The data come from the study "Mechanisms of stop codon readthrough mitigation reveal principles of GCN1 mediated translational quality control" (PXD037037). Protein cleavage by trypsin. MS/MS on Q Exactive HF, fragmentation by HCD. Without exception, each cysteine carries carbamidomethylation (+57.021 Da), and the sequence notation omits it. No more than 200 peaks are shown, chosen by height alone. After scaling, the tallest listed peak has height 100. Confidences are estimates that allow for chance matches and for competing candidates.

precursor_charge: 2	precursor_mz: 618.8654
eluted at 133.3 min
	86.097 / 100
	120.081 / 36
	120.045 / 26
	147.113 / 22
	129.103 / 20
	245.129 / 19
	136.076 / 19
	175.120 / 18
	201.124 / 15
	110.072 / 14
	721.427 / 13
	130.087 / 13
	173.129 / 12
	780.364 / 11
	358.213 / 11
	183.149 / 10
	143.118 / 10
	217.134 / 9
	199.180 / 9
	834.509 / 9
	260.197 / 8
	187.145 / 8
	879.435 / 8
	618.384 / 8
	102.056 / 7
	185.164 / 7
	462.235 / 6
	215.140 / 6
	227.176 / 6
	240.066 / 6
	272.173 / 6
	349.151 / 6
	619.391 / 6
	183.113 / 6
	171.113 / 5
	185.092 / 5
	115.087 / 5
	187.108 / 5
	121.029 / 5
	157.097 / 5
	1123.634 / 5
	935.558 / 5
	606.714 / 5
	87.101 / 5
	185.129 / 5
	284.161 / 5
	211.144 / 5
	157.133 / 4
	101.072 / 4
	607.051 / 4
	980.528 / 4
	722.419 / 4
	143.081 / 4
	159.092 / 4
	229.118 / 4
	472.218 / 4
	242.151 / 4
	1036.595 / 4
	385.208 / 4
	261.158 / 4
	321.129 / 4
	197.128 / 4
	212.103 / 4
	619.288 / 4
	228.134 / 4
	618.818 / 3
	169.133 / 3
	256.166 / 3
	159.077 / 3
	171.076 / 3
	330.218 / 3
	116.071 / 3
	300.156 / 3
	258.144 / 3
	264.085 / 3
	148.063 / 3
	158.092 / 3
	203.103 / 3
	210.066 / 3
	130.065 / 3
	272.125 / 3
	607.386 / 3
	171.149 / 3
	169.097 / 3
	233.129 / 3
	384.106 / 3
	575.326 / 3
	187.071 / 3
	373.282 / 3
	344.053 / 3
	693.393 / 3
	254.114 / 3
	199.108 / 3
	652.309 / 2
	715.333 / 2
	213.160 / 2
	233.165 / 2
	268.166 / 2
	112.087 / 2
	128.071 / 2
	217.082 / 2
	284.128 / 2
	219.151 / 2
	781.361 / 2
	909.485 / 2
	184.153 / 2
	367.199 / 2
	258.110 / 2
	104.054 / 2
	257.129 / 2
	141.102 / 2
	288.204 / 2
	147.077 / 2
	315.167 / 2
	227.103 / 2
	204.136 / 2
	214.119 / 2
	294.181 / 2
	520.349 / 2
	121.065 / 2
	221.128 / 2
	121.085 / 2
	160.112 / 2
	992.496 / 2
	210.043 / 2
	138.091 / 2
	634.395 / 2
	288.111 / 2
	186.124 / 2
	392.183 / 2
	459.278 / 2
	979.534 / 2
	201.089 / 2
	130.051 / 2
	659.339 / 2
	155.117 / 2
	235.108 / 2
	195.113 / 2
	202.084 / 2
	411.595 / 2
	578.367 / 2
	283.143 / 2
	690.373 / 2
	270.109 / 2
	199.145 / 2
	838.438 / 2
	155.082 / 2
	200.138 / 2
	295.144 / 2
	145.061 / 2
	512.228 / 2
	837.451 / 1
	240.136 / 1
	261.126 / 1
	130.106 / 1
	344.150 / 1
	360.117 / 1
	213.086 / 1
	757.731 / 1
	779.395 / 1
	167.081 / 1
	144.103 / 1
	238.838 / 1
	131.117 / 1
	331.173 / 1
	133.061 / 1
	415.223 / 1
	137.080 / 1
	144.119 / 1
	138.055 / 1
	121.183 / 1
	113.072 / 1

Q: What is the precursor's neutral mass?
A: Take the m/z, subtract 1.00728, multiply what remains by 2, and you get 1235.716 Da.

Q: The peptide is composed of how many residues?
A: 11 amino acid residues.

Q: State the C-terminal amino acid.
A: Lysine, written K.

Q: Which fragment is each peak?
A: {"147.113": "y1", "260.197": "y2", "373.282": "y3", "520.349": "y4", "634.395": "y5", "721.427": "y6", "834.509": "y7", "935.558": "y8", "1036.595": "y9", "1123.634": "y10", "201.124": "b2", "129.103": "y1-H2O", "130.087": "y1-NH3", "459.278": "y8-H2O 2+", "183.113": "b2-H2O", "284.161": "b3-H2O", "385.208": "b4-H2O", "173.129": "a2", "315.167": "internal ISN", "349.151": "internal SNF", "462.235": "internal ISNF", "86.097": "imm. L/I", "120.081": "imm. F", "87.101": "imm. L/I 13C", "121.085": "imm. F 13C"}

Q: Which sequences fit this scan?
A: ISTTISNFLIK (confidence 0.99)

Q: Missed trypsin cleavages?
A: Zero.